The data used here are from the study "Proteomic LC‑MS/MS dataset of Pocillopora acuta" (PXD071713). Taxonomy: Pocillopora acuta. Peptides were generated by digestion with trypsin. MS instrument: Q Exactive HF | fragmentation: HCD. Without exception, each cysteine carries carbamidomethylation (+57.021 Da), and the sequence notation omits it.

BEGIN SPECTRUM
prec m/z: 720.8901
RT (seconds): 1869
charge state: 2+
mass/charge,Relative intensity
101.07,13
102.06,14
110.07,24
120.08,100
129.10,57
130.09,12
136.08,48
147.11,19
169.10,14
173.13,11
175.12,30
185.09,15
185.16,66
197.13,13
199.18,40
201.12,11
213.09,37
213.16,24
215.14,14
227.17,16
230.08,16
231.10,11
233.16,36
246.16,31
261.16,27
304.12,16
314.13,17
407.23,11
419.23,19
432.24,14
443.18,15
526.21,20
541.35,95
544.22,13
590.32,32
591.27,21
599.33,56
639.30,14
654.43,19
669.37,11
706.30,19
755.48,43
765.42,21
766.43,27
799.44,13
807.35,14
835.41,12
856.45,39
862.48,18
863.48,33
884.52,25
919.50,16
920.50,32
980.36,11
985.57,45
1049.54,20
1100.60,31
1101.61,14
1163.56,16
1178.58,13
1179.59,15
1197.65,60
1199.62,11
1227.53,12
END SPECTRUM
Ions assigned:
175.12	y1 +R
541.35	y5
654.43	y6 +I
755.48	y7 +T
884.52	y8 +E
985.57	y9 +T
1100.60	y10 +D
1197.65	y11 +P
599.33	y11 2+
590.32	y11-H2O 2+
314.13	int. PDT
443.18	int. PDTE
544.22	int. PDTET
102.06	imm E
Possible identities:
1. SGVPDTETIPVGLR (near certain, 99%)
Modified residues: none | Elemental formula: C62H105N17O22 | Calculated mass: 1439.7620 Da | Mass error: +2.5 ppm | Matched intensity: 30% | Bond coverage: 8 of 13 | Protein: EF-hand domain-containing protein (pdam_00003990, A0A3M6TE70) | Residues: 127-140